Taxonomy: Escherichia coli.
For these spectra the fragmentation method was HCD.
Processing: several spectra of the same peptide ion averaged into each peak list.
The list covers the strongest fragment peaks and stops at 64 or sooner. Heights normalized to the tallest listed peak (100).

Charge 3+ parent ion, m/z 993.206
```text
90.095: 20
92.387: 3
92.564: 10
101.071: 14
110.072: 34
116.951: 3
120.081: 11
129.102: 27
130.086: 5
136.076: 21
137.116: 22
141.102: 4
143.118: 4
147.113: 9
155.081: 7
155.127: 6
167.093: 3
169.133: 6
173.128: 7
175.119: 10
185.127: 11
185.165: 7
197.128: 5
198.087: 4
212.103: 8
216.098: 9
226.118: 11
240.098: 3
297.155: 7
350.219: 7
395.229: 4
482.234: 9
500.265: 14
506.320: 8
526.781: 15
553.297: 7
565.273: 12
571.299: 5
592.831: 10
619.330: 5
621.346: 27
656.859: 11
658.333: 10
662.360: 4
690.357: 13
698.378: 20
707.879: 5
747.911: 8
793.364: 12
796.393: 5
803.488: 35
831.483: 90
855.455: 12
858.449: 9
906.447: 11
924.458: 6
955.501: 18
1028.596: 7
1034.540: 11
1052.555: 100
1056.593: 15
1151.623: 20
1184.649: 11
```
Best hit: LVHRDPLPGAQQTVNTVVPPSLSAHCLK
Posterior probability: 99%
PTMs: none | Chemical formula: C131H217N39O38S | Monoisotopic mass: 2976.5967 Da | Backbone bonds with an ion: 15 of 27 | Species: Escherichia coli | Order not fixed by the main ion series: L1-H3, P6-L7, P8-A10, T13-V17, S21-L22, H25-L27
Interpreted peaks: 147.113: y1 | 500.265: y4 | 571.299: y5 | 658.333: y6 | 858.449: y8 | 955.501: y9 | 1052.555: y10 | 526.781: y10^2 | 1151.623: y11 | 350.219: b3 | 506.320: b4 | 621.346: b5 | 831.483: b7 | 1056.593: b10 | 1184.649: b11 | 592.831: b11^2 | 656.859: b12^2 | 129.102: y1-H2O | 130.086: y1-NH3 | 1034.540: y10-H2O | 698.378: b13-H2O^2 | 747.911: b14-H2O^2 | 855.455: b16-H2O^2 | 185.165: a2 | 803.488: a7 | 1028.596: a10 | 155.081: internal-PG | 169.133: internal-VP-CO | 197.128: internal-VP | 198.087: internal-NT-H2O | 216.098: internal-NT | 226.118: internal-PGA | 395.229: internal-PPSL | 482.234: internal-PGAQQ | 553.297: internal-PPSLSA | 101.071: imm. Q | 110.072: imm. H